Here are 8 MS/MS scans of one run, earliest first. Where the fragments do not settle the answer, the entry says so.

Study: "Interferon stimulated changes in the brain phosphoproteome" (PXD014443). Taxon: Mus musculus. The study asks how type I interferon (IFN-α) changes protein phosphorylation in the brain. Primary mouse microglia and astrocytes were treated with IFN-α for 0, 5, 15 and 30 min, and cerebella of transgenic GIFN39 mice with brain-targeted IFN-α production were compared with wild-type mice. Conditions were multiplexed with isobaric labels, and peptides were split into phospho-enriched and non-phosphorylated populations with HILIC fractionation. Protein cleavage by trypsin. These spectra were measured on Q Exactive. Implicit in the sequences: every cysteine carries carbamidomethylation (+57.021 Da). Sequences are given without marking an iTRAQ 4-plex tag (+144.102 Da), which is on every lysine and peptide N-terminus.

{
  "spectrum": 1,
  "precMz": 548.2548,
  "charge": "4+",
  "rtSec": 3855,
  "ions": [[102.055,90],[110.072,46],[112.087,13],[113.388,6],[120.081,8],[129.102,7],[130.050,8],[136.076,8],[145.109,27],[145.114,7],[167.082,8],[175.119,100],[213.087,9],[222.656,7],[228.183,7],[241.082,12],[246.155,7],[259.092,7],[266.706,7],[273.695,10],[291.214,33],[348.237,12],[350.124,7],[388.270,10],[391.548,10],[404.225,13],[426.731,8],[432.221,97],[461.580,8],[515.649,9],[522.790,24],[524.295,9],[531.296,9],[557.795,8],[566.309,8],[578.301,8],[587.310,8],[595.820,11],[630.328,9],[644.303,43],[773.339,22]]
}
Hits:
1. TGEPDEEEGTFRSS[+79.9663]IRR: 45%
2. TGEPDEEEGTFRS[+79.9663]SIRR: 35%
3. TGEPDEEEGT[+79.9663]FRSSIRR: 20%
Same sequence; the site is what is uncertain.
Taxon: Mus musculus
Explained peaks, assuming the first: y1 (175.119); b3 (432.221); E immonium (102.055); b5 (644.303); tag ion (145.109); b6 (773.339); a3 (404.225); R-NH3 immonium (112.087); internal-EE-H2O (241.082); y10-H3PO4^2 (595.820); internal-PD (213.087); y9-H3PO4^2 (531.296); F immonium (120.081); y3^2 (222.656); b1 (246.155); internal-EE (259.092)

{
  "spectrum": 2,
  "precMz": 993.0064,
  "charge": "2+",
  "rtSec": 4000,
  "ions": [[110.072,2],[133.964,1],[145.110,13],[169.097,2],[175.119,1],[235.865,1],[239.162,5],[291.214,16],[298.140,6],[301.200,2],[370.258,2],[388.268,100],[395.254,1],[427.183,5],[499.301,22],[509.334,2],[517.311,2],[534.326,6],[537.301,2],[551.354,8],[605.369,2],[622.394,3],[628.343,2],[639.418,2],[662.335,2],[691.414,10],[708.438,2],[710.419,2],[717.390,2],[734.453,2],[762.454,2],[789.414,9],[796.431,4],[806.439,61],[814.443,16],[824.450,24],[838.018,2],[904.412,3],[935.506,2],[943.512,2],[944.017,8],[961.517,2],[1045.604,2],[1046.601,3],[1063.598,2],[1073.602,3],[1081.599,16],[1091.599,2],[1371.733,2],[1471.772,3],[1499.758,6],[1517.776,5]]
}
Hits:
1. IHRAS[+79.9663]DPGLPAEEPK: 99%
Modifications: phosphorylation on S5; Molecular formula: C78[13C]6H138N23[15N]2O28P; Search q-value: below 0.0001; Taxon: Mus musculus; Order not fixed by the main ion series: I1-H2, S5-D6, P7-L9, A11-E12
Explained peaks: y2 (388.268); b6-H3PO4 (806.439); y3-H2O (499.301); y1 (291.214); y9 (1081.599); y6 (814.443); tag ion (145.110); b5-H3PO4 (691.414); precursor-H3PO4^2 (944.017); b3 (551.354); internal-PAE (298.140); b13-H3PO4 (1499.758); b3-NH3 (534.326); internal-PAEE (427.183); y6-H2O (796.431); b9-H3PO4 (1073.602); b6 (904.412); b4 (622.394); internal-PA (169.097); y3 (517.311); y9-H2O (1063.598); b9-H3PO4^2 (537.301); y2-H2O (370.258); y4-H2O (628.343); H immonium (110.072); b4-NH3 (605.369); y5 (717.390); b2 (395.254)

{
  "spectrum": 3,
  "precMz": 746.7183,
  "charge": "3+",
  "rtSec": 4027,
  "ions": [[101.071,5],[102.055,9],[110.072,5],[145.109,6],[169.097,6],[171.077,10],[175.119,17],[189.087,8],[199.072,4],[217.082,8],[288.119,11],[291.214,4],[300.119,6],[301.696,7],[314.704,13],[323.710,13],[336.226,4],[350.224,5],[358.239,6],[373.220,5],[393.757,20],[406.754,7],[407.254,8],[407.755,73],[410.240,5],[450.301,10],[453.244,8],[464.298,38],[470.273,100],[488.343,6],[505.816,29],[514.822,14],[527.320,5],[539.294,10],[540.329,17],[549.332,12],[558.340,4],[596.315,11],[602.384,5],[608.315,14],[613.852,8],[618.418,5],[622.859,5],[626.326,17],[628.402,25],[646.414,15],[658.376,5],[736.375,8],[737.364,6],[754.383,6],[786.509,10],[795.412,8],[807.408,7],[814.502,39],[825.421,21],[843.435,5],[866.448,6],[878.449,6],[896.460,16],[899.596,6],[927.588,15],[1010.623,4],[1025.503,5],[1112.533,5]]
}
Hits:
1. AKGTPALTSEAAQSS[+79.9663]PPTR: 95%
Modifications: phosphorylation on S15; Molecular formula: C86[13C]6H157N26[15N]2O34P; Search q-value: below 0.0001; Taxon: Mus musculus; Order not fixed by the main ion series: A1-K2, G3-T4, P5-A6, A12-S15, P17-T18
Explained peaks: y4 (470.273); b6^2 (407.755); b6 (814.502); b7^2 (464.298); b8-H2O^2 (505.816); b4-H2O (628.402); y8-H3PO4 (825.421); y6-H3PO4 (626.326); y1 (175.119); y9-H3PO4 (896.460); b7 (927.588); b4 (646.414); b8^2 (514.822); b4^2 (323.710); b4-H2O^2 (314.704); b9-H2O^2 (549.332); internal-SEA (288.119); internal-TS-H2O (171.077); y5-H3PO4 (539.294); a6 (786.509); E immonium (102.055); b10-H2O^2 (613.852); internal-SE (217.082); y4-NH3 (453.244); internal-TS (189.087); internal-PA (169.097); a7 (899.596); y7-H3PO4 (754.383); b2 (488.343); tag ion (145.109); a4 (618.418); Q immonium (101.071); y11-H3PO4 (1112.533); y3 (373.220); b10^2 (622.859); y10-H3PO4 (1025.503); b11^2 (658.376); internal-SE-H2O (199.072); b9^2 (558.340); b8-H2O (1010.623)

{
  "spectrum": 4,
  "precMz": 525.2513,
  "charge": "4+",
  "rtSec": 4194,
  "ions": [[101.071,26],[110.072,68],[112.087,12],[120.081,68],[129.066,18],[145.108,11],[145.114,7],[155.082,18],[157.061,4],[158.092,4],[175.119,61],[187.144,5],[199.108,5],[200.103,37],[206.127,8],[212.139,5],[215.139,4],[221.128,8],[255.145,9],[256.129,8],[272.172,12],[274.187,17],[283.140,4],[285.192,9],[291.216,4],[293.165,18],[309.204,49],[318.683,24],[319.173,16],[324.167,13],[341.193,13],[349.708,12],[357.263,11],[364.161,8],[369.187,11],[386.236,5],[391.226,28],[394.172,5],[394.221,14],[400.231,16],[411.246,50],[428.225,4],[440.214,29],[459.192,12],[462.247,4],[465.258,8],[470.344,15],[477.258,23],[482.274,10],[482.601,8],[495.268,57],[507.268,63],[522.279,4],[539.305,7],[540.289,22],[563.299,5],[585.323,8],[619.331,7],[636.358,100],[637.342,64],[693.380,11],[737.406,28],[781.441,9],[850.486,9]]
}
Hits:
1. RQSS[+79.9663]LTFQSSDPEHVR: 55%
2. RQS[+79.9663]SLTFQSSDPEHVR: 45%
Same sequence; the site is what is uncertain.
Taxon: Mus musculus
Explained peaks, assuming the first: F immonium (120.081); H immonium (110.072); y5 (637.342); y1 (175.119); y3 (411.246); b6-H2O^2 (440.214); Q immonium (101.071); y4 (540.289); b4-H3PO4^2 (293.165); y2 (274.187); b6-H3PO4^2 (400.231); y5^2 (319.173); y3-NH3 (394.221); R-NH3 immonium (112.087); b5-H3PO4^2 (349.708); tag ion (145.108); y3^2 (206.127); internal-PEH (364.161); b4-H3PO4 (585.323); y5-H2O (619.331); b2^2 (215.139); y4-H2O (522.279); y1-NH3 (158.092)

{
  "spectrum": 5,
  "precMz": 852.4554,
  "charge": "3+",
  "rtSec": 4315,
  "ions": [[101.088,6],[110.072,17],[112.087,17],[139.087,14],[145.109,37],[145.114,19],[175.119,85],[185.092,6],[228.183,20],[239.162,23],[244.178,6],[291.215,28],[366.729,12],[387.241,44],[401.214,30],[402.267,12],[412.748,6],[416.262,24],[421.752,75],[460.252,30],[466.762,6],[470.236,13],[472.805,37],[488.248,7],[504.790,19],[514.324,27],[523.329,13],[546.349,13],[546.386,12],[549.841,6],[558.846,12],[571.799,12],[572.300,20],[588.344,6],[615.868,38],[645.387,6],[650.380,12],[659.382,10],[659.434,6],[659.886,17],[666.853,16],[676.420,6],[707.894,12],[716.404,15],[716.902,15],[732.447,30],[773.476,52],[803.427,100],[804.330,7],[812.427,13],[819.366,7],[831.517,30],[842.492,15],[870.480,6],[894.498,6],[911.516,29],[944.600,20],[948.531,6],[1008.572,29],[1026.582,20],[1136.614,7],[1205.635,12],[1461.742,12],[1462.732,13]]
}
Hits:
1. VTDKVLTANSNPSS[+79.9663]PSAAKR: 98%
Modifications: phosphorylation on S14; Molecular formula: C97[13C]9H184N30[15N]3O37P; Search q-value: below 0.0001; Taxon: Mus musculus; Order not fixed by the main ion series: T2-D3, P12-S14, S16-K19
Explained peaks: y1 (175.119); y7-H3PO4^2 (421.752); y6 (773.476); y6^2 (387.241); b9^2 (615.868); tag ion (145.109); b6^2 (472.805); b4 (732.447); b5 (831.517); b3 (460.252); b7-H2O^2 (514.324); b5^2 (416.262); y9-H3PO4 (1026.582); b6 (944.600); R-NH3 immonium (112.087); b11^2 isotope (716.902); b11^2 (716.404); y7-H3PO4 (842.492); b7^2 (523.329); b10-H2O^2 (650.380); b11-NH3^2 (707.894); b8^2 (558.846); b4^2 (366.729); b10^2 (659.382); internal-TDKV (588.344); y5 (676.420); b8-H2O^2 (549.841); b1 (244.178); internal-PS (185.092)

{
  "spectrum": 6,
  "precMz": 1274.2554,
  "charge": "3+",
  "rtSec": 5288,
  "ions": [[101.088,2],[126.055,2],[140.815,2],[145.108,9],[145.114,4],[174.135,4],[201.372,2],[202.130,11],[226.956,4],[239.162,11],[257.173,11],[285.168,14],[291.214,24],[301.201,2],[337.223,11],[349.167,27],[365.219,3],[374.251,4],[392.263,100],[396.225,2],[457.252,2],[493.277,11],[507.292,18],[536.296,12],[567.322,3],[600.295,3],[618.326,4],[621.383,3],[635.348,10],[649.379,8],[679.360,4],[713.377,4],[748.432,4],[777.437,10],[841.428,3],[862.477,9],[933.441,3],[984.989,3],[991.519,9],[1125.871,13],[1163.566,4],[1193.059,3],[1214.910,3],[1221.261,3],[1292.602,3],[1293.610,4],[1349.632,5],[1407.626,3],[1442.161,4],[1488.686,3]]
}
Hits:
1. GM[+15.9949]PPGLQGQS[+79.9663]VSSGSSEIKSDDEGDENLQDTK: 20%
2. GM[+15.9949]PPGLQGQSVSSGSSEIKS[+79.9663]DDEGDENLQDTK: 15%
3. GM[+15.9949]PPGLQGQSVSS[+79.9663]GSSEIKSDDEGDENLQDTK: 15%
4. GM[+15.9949]PPGLQGQSVSSGSS[+79.9663]EIKSDDEGDENLQDTK: 15%
Same sequence; the site is what is uncertain.
Explained peaks, assuming the first: y2 (392.263); b2 (349.167); y1 (291.214); y3 (507.292); b2-CH4SO (285.168); b5-CH4SO (536.296); internal-PPGLQ (493.277); b1 (202.130); b7-CH4SO (777.437); y4 (635.348); tag ion (145.108); y6 (862.477); y7 (991.519); b6-CH4SO (649.379); y5 (748.432); y4-NH3 (618.326); b6 (713.377); y2-H2O (374.251); a1 (174.135); y9 (1163.566); y11 (1407.626); internal-PPGL (365.219); b5 (600.295); b7 (841.428); internal-PGLQ (396.225)

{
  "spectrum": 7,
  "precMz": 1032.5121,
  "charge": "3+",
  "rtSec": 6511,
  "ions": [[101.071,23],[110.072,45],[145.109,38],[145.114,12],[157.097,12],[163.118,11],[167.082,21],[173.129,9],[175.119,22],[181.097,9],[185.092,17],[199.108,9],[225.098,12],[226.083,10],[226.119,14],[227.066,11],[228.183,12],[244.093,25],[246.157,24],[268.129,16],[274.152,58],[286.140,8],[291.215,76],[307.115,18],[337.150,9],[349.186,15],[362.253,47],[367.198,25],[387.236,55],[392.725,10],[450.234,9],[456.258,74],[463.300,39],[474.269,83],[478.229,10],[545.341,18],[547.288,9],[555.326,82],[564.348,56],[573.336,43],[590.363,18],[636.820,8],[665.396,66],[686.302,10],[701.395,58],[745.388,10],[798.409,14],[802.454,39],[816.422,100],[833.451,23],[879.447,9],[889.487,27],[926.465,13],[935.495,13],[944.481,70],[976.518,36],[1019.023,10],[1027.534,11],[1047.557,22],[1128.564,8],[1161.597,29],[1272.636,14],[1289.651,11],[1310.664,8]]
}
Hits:
1. ELSVQDQPSLS[+79.9663]PTSLQNASSHTTTAK: 80%
2. ELSVQDQPSLSPT[+79.9663]SLQNASSHTTTAK: 10%
3. ELSVQDQPSLSPTS[+79.9663]LQNASSHTTTAK: 5%
Same sequence; the site is what is uncertain.
Taxon: Mus musculus
Explained peaks, assuming the first: b6 (816.422); b3 (474.269); b4-H2O (555.326); y1 (291.215); b3-H2O (456.258); b7 (944.481); y5 (665.396); b5 (701.395); b1 (274.152); y4 (564.348); b2 (387.236); y2 (362.253); H immonium (110.072); b4 (573.336); y6 (802.454); y3 (463.300); tag ion (145.109); y8 (976.518); y10 (1161.597); y7 (889.487); internal-QD (244.093); a1 (246.157); Q immonium (101.071); y9 (1047.557); internal-PS-H2O (167.082); a4 (545.341); internal-PS (185.092); internal-PTS-H2O (268.129); y11-NH3 (1272.636); b6-H2O (798.409); internal-QP (226.119); b7-H2O (926.465); y17-H3PO4^2 (935.495); internal-SH (225.098); internal-PS-CO (157.097); y19-H3PO4^2 (1027.534); y11 (1289.651); y6-H2O^2 (392.725); y13^2 (745.388); internal-PT (199.108); internal-PT-H2O (181.097); b9 (1128.564); b11-H3PO4 (1310.664); y11-NH3^2 (636.820); internal-PTS (286.140)

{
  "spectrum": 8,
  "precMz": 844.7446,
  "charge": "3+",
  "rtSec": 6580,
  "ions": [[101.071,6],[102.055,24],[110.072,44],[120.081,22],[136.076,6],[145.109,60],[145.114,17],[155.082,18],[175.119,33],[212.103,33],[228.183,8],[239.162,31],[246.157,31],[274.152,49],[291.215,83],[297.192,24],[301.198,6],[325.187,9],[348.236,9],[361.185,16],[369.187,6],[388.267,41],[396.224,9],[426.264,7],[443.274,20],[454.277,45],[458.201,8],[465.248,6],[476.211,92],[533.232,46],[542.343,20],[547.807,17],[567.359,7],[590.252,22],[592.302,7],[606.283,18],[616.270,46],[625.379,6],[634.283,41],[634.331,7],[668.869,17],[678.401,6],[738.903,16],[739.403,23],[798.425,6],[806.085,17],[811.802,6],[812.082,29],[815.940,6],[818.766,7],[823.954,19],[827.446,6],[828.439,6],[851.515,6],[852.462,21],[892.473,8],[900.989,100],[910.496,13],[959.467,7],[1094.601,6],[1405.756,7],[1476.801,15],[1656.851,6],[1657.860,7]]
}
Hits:
1. ESDGTPGGLAS[+79.9663]LENERQIYK: 99%
Modifications: phosphorylation on S11; Molecular formula: C99[13C]6H171N28[15N]2O40P; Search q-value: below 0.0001; Taxon: Mus musculus; Order not fixed by the main ion series: P6-S11, L12-E13, N14-E15, R16-Q17
Explained peaks: y15-H3PO4^2 (900.989); b3 (476.211); y1 (291.215); tag ion (145.109); b1 (274.152); b5-H2O (616.270); b4 (533.232); y2 (454.277); b5 (634.283); internal-PGG (212.103); a1 (246.157); precursor-H3PO4^3 (812.082); E immonium (102.055); y11-H3PO4^2 isotope (739.403); y14-H3PO4^2 (852.462); y13-H3PO4^2 (823.954); a5 (606.283); internal-PG (155.082); y7^2 (547.807); y9^2 (668.869); b2 (361.185); y11-H3PO4^2 (738.903); y11-H3PO4 (1476.801); internal-PGGLA (396.224); internal-PGGL (325.187); b3-H2O (458.201); y5^2 (426.264); y3 (567.359); y10-H3PO4 (1405.756); Q immonium (101.071); Y immonium (136.076); y7 (1094.601); y5 (851.515)